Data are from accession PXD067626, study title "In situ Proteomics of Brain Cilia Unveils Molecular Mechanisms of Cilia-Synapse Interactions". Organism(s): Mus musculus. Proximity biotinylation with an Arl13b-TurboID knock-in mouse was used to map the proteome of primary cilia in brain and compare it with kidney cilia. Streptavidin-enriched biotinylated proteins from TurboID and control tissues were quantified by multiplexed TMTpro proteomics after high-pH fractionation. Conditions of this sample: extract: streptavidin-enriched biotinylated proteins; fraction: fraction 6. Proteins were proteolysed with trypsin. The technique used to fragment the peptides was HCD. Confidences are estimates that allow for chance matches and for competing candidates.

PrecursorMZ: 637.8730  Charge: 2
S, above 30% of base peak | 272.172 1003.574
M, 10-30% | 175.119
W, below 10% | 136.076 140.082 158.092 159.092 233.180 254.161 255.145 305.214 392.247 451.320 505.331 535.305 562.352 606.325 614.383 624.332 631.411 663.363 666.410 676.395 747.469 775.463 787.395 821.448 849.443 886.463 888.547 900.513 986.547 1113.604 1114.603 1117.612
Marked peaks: 175.119 is y1 +R | 272.172 is y2 +P | 392.247 is b1 +(tmtpro)-S | 505.331 is b2 +L | 562.352 is b3 +G | 676.395 is b4 +N | 775.463 is b5 +V | 888.547 is b6 +L | 1003.574 is b7 +D | 158.092 is y1-NH3 | 254.161 is y2-H2O | 255.145 is y2-NH3 | 986.547 is b7-NH3 | 747.469 is a5 | 305.214 is tag ion
Leading candidate: (tmtpro)-SLGNVLDPR (very strong, 99%)
Elemental formula: C49[13C]7H96N14[15N]2O17 | Calculated monoisotopic mass: 1273.7315 Da | Precursor error: -0.0 ppm | Explained intensity: 78% | Bonds covered: 8 of 8 | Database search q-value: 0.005 | Protein: Valine--tRNA ligase, mitochondrial (Vars2, Q3U2A8) | Protein positions: 663-671 | Species: Mus musculus